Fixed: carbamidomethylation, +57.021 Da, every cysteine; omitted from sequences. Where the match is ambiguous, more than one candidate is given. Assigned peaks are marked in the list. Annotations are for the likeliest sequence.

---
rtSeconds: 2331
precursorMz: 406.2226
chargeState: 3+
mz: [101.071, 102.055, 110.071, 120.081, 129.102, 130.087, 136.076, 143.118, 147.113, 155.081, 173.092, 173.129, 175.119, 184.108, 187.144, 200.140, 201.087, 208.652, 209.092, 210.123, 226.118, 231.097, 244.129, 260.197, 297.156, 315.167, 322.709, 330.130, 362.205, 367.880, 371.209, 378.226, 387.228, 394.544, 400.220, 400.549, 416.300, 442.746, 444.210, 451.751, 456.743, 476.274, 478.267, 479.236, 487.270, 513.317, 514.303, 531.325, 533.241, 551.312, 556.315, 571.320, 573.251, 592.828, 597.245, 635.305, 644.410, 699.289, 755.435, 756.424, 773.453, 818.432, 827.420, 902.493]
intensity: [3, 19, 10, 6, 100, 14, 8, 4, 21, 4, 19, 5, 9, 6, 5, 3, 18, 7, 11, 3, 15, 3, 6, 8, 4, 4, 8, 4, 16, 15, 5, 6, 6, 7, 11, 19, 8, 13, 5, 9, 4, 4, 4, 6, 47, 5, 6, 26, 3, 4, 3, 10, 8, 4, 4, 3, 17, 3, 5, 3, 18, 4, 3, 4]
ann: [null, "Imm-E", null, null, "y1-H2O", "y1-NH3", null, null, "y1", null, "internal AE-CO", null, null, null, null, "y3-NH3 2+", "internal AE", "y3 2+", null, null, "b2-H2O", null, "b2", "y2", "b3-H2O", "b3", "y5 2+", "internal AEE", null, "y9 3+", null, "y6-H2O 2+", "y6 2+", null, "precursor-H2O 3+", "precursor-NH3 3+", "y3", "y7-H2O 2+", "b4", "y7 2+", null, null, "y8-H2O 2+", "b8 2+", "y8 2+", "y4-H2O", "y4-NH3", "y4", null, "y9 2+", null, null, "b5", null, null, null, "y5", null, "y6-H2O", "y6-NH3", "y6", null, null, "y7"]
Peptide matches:
1. DKAEELDRLK (0.99)
PTMs: none; Molecular formula: C51H89N15O19; Calculated monoisotopic mass: 1215.6459 Da; Precursor mass error: +0.0 ppm; Share of listed intensity explained: 77%; Bonds covered: 9 of 9; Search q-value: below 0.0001

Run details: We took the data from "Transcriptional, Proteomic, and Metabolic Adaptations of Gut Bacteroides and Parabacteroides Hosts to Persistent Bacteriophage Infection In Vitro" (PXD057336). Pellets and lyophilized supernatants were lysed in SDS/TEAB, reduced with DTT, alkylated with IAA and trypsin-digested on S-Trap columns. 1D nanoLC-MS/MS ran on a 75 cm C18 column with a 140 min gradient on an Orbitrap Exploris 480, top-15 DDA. Digestion of the proteins employed trypsin. Which instrument and fragmentation? Orbitrap Exploris 480 and HCD.